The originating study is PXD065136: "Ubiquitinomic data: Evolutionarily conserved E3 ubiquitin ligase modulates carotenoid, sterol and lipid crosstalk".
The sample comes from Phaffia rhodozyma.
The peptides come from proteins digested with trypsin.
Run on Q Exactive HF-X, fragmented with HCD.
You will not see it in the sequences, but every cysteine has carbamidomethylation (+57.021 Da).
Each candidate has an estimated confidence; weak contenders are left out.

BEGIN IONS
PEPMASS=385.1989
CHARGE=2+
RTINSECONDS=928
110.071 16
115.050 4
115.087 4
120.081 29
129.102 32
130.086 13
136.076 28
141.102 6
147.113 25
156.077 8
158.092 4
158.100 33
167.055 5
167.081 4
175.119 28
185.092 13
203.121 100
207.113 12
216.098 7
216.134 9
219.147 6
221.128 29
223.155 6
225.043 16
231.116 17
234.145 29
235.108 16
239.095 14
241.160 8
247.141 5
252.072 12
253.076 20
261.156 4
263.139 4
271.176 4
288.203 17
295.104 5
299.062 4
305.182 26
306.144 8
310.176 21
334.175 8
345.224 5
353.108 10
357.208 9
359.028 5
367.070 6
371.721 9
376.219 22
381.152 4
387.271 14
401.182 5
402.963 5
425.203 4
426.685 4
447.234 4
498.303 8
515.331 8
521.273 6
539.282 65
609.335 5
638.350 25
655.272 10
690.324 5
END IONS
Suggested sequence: MVYAASK
ID confidence: high
Modifications: none | Monoisotopic mass: 768.3840 Da | Precursor error: -1.0 ppm | Matched intensity: 50% | Bonds covered: 6 of 6 | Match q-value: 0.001 | Protein: Cofilin (A0A0F7SWB3) | Protein's organism: Phaffia rhodozyma | Precursor neutral mass: 768.383 Da
Fragment ions:
a2+ 203.12
y5+ 539.28
y1-H2O+ 129.10
y2+ 234.15
Imm-Y 136.08
y3+ 305.18
y1+ 147.11
y6+ 638.35
y4+ 376.22
b2+ 231.12
int. YA 235.11
y1-NH3+ 130.09
int. YA-CO 207.11
y2-H2O+ 216.13
int. YAA 306.14
int. VYA 334.18
y5-H2O+ 521.27
int. VY 263.14